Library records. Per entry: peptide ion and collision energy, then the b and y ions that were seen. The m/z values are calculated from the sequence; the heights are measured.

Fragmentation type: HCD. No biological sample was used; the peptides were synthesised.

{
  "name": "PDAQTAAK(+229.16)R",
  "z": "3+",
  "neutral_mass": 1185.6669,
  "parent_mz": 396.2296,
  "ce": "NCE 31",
  "mz_array": [175.119, 213.087, 284.124, 302.211, 337.729, 388.253, 452.282, 487.801, 545.314, 603.414, 674.451, 775.499],
  "intensity_array": [10, 11, 4, 2, 4, 11, 12, 58, 100, 2, 1, 4],
  "label": ["y1", "b2", "b3", "y3 2+", "y4 2+", "y5 2+", "y6 2+", "y7 2+", "y8 2+", "y3", "y4", "y5"]
}

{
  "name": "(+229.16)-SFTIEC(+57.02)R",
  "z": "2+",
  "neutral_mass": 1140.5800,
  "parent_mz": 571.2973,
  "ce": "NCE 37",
  "mz_array": [175.119, 317.202, 335.150, 464.192, 464.271, 565.318, 577.276, 678.402, 807.445, 825.392],
  "intensity_array": [39, 22, 100, 5, 18, 69, 7, 39, 65, 17],
  "label": ["y1", "b1", "y2", "y3", "b2", "b3", "y4", "b4", "b5", "y6"]
}

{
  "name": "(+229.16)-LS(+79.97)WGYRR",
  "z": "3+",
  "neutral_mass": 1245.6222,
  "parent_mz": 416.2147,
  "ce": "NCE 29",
  "mz_array": [166.114, 175.119, 247.645, 276.156, 331.220, 343.254, 369.196, 551.305],
  "intensity_array": [5, 44, 9, 25, 3, 18, 100, 9],
  "label": ["y2 2+", "y1", "y3 2+", "y4 2+", "y2", "b1", "y5 2+", "y4"]
}

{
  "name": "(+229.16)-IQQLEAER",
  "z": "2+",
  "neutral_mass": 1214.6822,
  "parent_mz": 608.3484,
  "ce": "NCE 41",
  "mz_array": [175.119, 304.162, 309.166, 343.254, 375.199, 471.313, 504.241, 599.371, 617.325, 712.456, 745.384, 841.498, 873.442, 912.535],
  "intensity_array": [100, 7, 1, 40, 41, 41, 6, 64, 9, 23, 7, 23, 12, 6],
  "label": ["y1", "y2", "y5 2+", "b1", "y3", "b2", "y4", "b3", "y5", "b4", "y6", "b5", "y7", "b6"]
}

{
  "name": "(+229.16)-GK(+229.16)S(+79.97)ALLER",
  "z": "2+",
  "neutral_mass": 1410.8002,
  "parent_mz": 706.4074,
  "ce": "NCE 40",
  "mz_array": [175.119, 287.192, 304.162, 417.246, 498.288, 530.330, 601.367, 644.450],
  "intensity_array": [100, 4, 15, 13, 3, 8, 20, 14],
  "label": ["y1", "b1", "y2", "y3", "b5 2+", "y4", "y5", "b2"]
}

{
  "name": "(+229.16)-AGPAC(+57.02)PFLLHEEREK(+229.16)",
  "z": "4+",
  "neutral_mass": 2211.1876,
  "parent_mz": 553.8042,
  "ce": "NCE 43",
  "mz_array": [120.081, 301.207, 331.213, 352.859, 358.229, 376.276, 395.735, 455.282, 460.256, 505.318, 526.319, 528.785, 585.327, 641.869, 661.419, 686.349, 715.404, 763.930, 790.462, 919.505, 930.471, 1056.564, 1169.648],
  "intensity_array": [6, 17, 5, 4, 100, 12, 11, 11, 7, 8, 72, 23, 23, 20, 2, 22, 12, 15, 2, 2, 2, 3, 2],
  "label": ["imm(F)", "b1", "y3 2+", "y6 3+", "b2", "y1", "y4 2+", "b3", "y5 2+", "y2", "b4", "y6 2+", "y7 2+", "y8 2+", "y3", "b5", "y9 2+", "y10 2+", "y4", "y5", "b7", "y6", "y7"]
}

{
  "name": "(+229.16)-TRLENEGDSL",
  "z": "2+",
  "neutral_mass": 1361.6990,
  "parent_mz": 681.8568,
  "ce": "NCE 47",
  "mz_array": [132.102, 219.134, 331.218, 422.248, 486.769, 487.319, 515.280, 572.793, 600.403, 616.309, 729.446, 843.489, 1144.580],
  "intensity_array": [94, 80, 47, 43, 31, 14, 35, 100, 14, 8, 29, 18, 10],
  "label": ["y1", "y2", "b1", "b5 2+", "b6 2+", "b2", "b7 2+", "b8 2+", "b3", "b9 2+", "b4", "b5", "b8"]
}

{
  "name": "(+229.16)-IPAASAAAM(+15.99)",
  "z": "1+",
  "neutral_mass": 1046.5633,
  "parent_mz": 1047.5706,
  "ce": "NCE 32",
  "mz_array": [166.053, 237.090, 308.127, 343.254, 440.307, 466.197, 511.344, 537.234, 582.381, 669.413, 705.324, 740.450, 811.488, 882.525],
  "intensity_array": [4, 5, 2, 100, 5, 2, 19, 1, 26, 29, 18, 33, 38, 27],
  "label": ["y1", "y2", "y3", "b1", "b2", "y5", "b3", "y6", "b4", "b5", "y8", "b6", "b7", "b8"]
}

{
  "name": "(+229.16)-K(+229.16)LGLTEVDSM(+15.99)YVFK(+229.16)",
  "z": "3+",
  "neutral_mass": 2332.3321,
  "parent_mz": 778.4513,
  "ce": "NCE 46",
  "mz_array": [294.218, 350.760, 376.276, 379.270, 435.812, 486.336, 523.344, 550.858, 587.428, 600.392, 622.413, 657.905, 700.512, 701.421, 757.534, 785.476, 870.618, 971.665, 1100.708, 1314.803, 1401.835],
  "intensity_array": [23, 17, 76, 73, 48, 46, 100, 81, 44, 21, 38, 65, 13, 9, 21, 16, 13, 8, 10, 5, 1],
  "label": ["b1 2+", "b2 2+", "y1", "b3 2+", "b4 2+", "b5 2+", "y2", "b6 2+", "b1", "b7 2+", "y3", "b8 2+", "b2", "b9 2+", "b3", "y4", "b4", "b5", "b6", "b8", "b9"]
}

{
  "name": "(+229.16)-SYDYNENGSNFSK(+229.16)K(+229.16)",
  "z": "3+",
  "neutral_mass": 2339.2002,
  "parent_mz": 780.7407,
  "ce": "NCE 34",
  "mz_array": [317.202, 367.270, 376.276, 410.786, 480.266, 484.321, 541.342, 584.858, 595.292, 613.369, 670.390, 733.534, 734.912, 758.356, 791.933, 820.566, 872.399, 873.465, 930.978, 967.634, 982.973, 1001.441, 1012.510, 1115.484],
  "intensity_array": [27, 5, 43, 16, 14, 17, 18, 13, 100, 25, 37, 10, 14, 22, 21, 19, 17, 78, 17, 6, 9, 15, 11, 8],
  "label": ["b1", "y2 2+", "y1", "y3 2+", "b2", "y4 2+", "y5 2+", "y6 2+", "b3", "y7 2+", "y8 2+", "y2", "y9 2+", "b4", "y10 2+", "y3", "b5", "y11 2+", "y12 2+", "y4", "b13 2+", "b6", "y13 2+", "b7"]
}